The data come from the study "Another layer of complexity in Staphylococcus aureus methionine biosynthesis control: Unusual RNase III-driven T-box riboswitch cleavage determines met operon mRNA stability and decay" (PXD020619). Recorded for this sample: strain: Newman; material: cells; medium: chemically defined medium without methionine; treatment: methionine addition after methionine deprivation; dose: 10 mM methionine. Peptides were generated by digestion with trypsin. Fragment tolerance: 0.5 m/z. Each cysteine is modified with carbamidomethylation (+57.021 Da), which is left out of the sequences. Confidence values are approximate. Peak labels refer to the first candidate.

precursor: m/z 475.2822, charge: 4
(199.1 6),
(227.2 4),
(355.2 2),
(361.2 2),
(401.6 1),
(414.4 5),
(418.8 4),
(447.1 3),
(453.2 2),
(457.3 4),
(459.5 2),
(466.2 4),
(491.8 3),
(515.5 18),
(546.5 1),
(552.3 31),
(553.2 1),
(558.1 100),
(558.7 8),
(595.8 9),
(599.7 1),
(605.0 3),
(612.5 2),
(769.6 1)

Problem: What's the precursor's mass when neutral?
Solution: That works out to 1897.100 Da: (m/z − 1.00728) × 4.

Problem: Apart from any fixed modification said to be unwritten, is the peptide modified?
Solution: Modifications to report: none.

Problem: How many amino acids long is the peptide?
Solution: Peptide length = 17 residues.

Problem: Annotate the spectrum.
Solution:
y10^2: 558.7
y14^3: 515.5
y15^3: 558.1
y16^3: 595.8
b2: 227.2
b3: 355.2
y4-NH3: 457.3
y15-H2O^3: 552.3
a2: 199.1

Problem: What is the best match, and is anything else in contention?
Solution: IIQALKDQADKVTLVSR 99%

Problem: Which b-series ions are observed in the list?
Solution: b2 and b3.

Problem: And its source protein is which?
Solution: Ornithine aminotransferase 2 (rocD2, P60297), residues 61 to 77.

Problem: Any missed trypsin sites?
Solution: It contains 2, located after K6 and K11.

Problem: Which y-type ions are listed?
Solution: y10, y14, y15 and y16.